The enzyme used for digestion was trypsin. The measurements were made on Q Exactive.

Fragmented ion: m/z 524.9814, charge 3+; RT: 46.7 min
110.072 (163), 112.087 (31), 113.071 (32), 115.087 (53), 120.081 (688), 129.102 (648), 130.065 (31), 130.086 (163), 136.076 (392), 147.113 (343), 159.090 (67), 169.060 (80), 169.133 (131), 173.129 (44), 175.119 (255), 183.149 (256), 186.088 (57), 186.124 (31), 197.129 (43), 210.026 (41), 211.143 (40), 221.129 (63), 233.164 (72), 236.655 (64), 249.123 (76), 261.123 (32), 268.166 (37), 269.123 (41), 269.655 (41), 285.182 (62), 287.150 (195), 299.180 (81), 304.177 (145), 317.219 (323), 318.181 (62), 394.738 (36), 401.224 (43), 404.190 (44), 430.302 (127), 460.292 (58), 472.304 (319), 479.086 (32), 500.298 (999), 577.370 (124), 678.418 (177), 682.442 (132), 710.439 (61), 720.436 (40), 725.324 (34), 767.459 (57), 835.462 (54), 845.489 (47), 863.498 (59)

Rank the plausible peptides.
FRPVPLGQTFIGIK
Conf.: confident
Other candidates: -

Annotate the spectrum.
112.087 is imm(R-NH3); 120.081 is imm(F); 129.102 is y1-H2O; 130.086 is y1-NH3; 147.113 is y1; 169.133 is internal PV-CO; 183.149 is internal PL-CO; 186.088 is internal GQ; 197.129 is internal PV; 211.143 is internal PL; 221.129 is internal TF-CO; 249.123 is internal TF; 268.166 is internal PLG; 287.150 is b2-NH3; 299.180 is b5^2; 304.177 is b2; 317.219 is y3; 318.181 is internal FIG; 394.738 is y7-H2O^2; 401.224 is b3; 430.302 is y4; 472.304 is a4; 500.298 is b4; 577.370 is y5; 678.418 is y6; 682.442 is a6; 710.439 is b6; 767.459 is b7; 845.489 is y8-H2O; 863.498 is y8

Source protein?
Activating signal cointegrator 1 complex subunit 3 (ascc3.L, A0A1L8G9L1), residues 681 to 694.